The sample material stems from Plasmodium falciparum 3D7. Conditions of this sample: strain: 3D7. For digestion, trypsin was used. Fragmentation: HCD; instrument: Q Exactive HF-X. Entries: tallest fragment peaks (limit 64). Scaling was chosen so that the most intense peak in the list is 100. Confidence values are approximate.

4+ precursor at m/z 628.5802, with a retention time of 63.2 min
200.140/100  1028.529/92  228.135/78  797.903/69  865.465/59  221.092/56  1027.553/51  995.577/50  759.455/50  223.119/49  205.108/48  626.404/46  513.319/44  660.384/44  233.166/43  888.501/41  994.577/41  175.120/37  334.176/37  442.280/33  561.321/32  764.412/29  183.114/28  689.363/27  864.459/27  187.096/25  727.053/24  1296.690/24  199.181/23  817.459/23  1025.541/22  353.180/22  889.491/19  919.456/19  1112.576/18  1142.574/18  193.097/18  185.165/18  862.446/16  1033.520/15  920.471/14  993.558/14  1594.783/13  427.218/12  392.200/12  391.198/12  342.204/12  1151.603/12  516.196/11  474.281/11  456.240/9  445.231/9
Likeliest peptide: YGIINLDKPSNPSSHEVVSWIR, high
Modified residues: none
Molecular formula: C113H175N31O34
Mass error: -0.0 ppm
Share of listed intensity explained: 31%
Bonds covered: 13 of 21
Protein match: H/ACA ribonucleoprotein complex subunit 4, putative (PF3D7_1417500, Q8ILS0)
Taxon: Plasmodium falciparum
Order not shown by the fragments: Y1-G2, I4-L6, D7-K8, P9-N11, P12-S13, W20-I21
Assigned peaks: y1 (175.120), y3 (474.281), y4 (561.321), y5 (660.384), y6 (759.455), y7 (888.501), y8 (1025.541), y9 (1112.576), y11 (1296.690), y14 (1594.783), y14++ (797.903), y16++ (919.456), y20+++ (764.412), b2 (221.092), b3 (334.176), a2 (193.097)